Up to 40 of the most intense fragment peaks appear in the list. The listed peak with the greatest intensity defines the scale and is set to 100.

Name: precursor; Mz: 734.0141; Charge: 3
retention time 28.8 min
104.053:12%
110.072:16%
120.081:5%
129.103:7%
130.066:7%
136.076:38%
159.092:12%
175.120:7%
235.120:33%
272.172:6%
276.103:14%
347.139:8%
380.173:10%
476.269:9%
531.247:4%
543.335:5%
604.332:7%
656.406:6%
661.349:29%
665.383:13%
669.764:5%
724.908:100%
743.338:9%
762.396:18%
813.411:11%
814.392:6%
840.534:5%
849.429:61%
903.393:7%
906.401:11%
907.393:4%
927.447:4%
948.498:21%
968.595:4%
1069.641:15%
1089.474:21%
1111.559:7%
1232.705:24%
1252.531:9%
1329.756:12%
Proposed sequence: SGMAPDKESWYVSTGQGMLR, confident
Elemental formula: C94H146N26O31S2; Source protein: ABC transporter, periplasmic substrate-binding protein (DVU_0745, Q72E34); Taxon: Nitratidesulfovibrio vulgaris; Measured neutral mass: 2199.020 Da; Order taken from the database: S1-M3, P5-S9, G17-L19
Fragment assignments: y(8) at 849.429 | Imm-Y at 136.076 | y(6) at 661.349 | b(10) at 1089.474 | y(9) at 948.498 | y(7) at 762.396 | b(3) at 276.103 | Imm-M at 104.053 | Imm-W at 159.092 | y(4) at 476.269 | internal-PDKESW at 743.338 | b(11) at 1252.531 | b(4) at 347.139 | y(5) at 604.332 | y(1) at 175.120 | y(10) at 1111.559 | b(9) at 903.393 | y(16)^2+ at 927.447
Probably co-isolated: HPYTQALLSAIPR (2+, m/z 733.91): b(2) at 235.120 | y(2) at 272.172 | y(8) at 840.534 | y(9) at 968.595 | y(10) at 1069.641 | y(11) at 1232.705 | y(12) at 1329.756

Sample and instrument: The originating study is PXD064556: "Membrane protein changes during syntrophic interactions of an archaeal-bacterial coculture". Species in the dataset: Nitratidesulfovibrio vulgaris str. Hildenborough and Methanococcus maripaludis S2. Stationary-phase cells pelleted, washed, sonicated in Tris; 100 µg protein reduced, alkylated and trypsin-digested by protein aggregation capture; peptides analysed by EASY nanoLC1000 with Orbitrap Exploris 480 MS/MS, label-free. Peptides were generated by digestion with trypsin. MS2 spectra: HCD, acquired on Orbitrap Exploris 480.